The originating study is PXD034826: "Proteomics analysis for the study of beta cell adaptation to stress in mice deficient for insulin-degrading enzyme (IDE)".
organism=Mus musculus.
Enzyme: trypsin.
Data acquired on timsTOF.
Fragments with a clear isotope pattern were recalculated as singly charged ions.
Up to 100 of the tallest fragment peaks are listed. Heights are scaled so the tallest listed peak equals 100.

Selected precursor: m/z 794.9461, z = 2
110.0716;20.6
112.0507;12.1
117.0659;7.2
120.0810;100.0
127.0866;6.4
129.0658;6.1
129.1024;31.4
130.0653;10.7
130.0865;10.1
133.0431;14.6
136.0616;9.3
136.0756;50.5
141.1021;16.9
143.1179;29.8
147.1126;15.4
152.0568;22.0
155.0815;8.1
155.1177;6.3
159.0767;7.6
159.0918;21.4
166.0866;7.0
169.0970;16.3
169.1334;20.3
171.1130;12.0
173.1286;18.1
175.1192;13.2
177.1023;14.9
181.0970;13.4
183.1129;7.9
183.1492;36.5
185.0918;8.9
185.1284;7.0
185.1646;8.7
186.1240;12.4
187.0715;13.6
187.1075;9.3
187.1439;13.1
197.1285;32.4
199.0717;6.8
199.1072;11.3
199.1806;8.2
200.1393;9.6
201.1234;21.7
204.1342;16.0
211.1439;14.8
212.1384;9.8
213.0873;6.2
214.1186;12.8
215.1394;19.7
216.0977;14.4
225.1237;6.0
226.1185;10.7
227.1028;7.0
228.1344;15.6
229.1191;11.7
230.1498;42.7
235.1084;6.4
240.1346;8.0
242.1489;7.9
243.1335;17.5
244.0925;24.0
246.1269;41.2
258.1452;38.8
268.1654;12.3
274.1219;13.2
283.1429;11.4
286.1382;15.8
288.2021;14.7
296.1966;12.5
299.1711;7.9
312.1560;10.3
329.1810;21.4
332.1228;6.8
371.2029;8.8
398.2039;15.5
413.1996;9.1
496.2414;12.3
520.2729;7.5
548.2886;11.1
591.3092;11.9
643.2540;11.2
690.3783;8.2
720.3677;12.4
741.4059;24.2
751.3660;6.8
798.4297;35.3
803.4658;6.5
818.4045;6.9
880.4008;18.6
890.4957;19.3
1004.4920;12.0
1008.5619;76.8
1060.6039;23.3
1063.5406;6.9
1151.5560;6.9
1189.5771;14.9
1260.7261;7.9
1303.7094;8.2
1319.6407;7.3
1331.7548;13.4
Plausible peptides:
* (cam)-SLASLGLSLVASGGTAK: 0.70
* another sequence or form: 0.30
Ions assigned: a2 at 230.1498 | b2 at 258.1452 | y1-H2O at 129.1024 | y12 at 1060.6039 | y2-NH3 at 201.1234 | b3 at 329.1810 | y10 at 890.4957 | b4-H2O at 398.2039 | y1 at 147.1126 | y15 at 1331.7548 | y7 at 591.3092 | y1-NH3 at 130.0865 | y2-H2O at 200.1393 | y8 at 690.3783 | b2-H2O at 240.1346 | y14 at 1260.7261 | y6 at 520.2729 | a1 at 117.0659 | y9 at 803.4658